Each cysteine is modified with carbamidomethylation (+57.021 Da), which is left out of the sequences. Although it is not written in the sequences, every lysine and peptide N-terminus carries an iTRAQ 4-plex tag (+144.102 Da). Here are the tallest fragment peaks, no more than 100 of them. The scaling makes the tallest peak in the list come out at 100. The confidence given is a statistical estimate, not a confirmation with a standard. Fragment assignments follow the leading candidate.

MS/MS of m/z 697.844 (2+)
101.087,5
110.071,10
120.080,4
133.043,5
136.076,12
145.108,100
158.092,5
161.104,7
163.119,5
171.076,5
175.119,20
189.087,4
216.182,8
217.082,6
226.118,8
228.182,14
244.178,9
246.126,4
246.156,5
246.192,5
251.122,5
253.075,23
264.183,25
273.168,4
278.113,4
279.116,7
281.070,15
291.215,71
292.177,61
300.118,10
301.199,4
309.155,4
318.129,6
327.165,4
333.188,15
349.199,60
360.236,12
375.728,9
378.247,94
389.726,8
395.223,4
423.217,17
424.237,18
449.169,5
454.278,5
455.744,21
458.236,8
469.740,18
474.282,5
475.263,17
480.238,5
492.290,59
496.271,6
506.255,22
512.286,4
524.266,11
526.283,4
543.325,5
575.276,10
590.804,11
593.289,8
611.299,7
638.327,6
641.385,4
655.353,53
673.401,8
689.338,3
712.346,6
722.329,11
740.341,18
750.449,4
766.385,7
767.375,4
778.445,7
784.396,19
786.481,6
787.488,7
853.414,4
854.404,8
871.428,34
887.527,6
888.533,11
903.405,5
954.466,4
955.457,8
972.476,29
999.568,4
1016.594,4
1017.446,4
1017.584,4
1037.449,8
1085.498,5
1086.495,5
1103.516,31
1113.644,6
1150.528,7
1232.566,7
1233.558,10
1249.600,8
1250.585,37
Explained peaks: {"y1+ +K": 291.22, "y2+ +S": 378.25, "y3+ +N": 492.29, "y4+ +Y": 655.35, "y5+ +E": 784.40, "y6+ +S": 871.43, "y7+ +T": 972.48, "y8+ +M": 1103.52, "b1+ +F": 292.18, "b2+ +M": 423.22, "b3+ +T": 524.27, "b4+ +S": 611.30, "b5+ +E": 740.34, "b6+ +Y": 903.41, "b7+ +N": 1017.45, "y2-H2O+": 360.24, "y3-H2O+": 474.28, "y3-NH3+": 475.26, "y4-NH3+": 638.33, "y5-H2O+": 766.39, "y5-NH3+": 767.38, "y6-H2O+": 853.41, "y6-NH3+": 854.40, "y7-H2O+": 954.47, "y7-NH3+": 955.46, "y8-H2O+": 1085.50, "y8-NH3+": 1086.50, "b3-H2O+": 506.26, "b4-H2O+": 593.29, "b5-H2O+": 722.33, "a1+": 264.18, "a2+": 395.22, "a3+": 496.27, "a5+": 712.35, "precursor-NH3++": 689.34, "int(TS-H2O)": 171.08, "int(TS)": 189.09, "int(SE)": 217.08, "int(YN)": 278.11, "int(TSE-H2O)": 300.12, "int(TSE)": 318.13, "int(MTSE)": 449.17, "imm(F)": 120.08, "imm(Y)": 136.08, "tag ion": 145.11}
Putative peptide: FMTSEYNSK 0.99
Monoisotopic mass: 1393.6791 Da
Intensity explained: 62%
Cleavages seen: 8 of 8
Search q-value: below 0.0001
Measured neutral mass: 1393.673 Da
Stretches of unproven order: none

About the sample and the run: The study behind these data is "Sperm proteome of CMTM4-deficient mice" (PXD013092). The sample material stems from Mus musculus. Sample details: material: sperm; itraq mix: Cmtm4 knockout and wild type. Cleaved with trypsin. The mass spectrometer was Q Exactive.